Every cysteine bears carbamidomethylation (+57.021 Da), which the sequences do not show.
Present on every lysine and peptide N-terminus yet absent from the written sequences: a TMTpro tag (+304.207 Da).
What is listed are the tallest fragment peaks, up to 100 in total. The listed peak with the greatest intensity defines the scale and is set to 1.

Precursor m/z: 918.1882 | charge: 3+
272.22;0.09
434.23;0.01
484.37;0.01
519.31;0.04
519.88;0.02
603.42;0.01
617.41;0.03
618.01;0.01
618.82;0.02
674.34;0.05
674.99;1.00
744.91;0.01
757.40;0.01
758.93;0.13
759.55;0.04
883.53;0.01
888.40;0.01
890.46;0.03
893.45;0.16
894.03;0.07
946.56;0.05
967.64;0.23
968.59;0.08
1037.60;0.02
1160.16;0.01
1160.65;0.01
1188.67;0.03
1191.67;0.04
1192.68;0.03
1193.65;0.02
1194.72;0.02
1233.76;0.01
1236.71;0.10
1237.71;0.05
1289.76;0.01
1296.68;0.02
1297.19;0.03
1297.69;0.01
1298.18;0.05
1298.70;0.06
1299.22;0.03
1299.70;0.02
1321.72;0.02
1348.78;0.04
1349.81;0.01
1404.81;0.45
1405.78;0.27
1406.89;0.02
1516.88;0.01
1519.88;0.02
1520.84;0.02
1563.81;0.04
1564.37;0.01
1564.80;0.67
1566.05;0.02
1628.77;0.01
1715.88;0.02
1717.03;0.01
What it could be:
  EGNKPVDPAPGDPLTTAPVIR (0.90)
Molecular formula: C110[13C]14H204N28[15N]4O37
Calculated monoisotopic mass: 2751.5416 Da
Error: +0.4 ppm
Cleavages seen: 5 of 20
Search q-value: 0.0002
Residues whose order the peaks leave open: E1-K4, P5-V6, P8-A9, P10-D12, P13-R21
What each peak is: 519.31 b_4++ | 617.41 b_6++ | 674.99 b_7++ | 758.93 b_9++ | 893.45 b_12++ | 967.64 y_9 | 968.59 y_9 M+1 | 1236.71 y_12 | 1237.71 y_12 M+1 | 1348.78 b_7 | 1349.81 b_7 M+1 | 1404.81 y_14 | 1405.78 y_14 M+1

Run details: Species sampled: Streptomyces formicae. Experimental condition: material: whole-cell biomass; medium: SFM agar; time: 5 days growth. The protein sample was treated with trypsin for digestion. MS2 spectra: CID, acquired on Orbitrap Eclipse. Fragment m/z values are accurate only to about 0.5.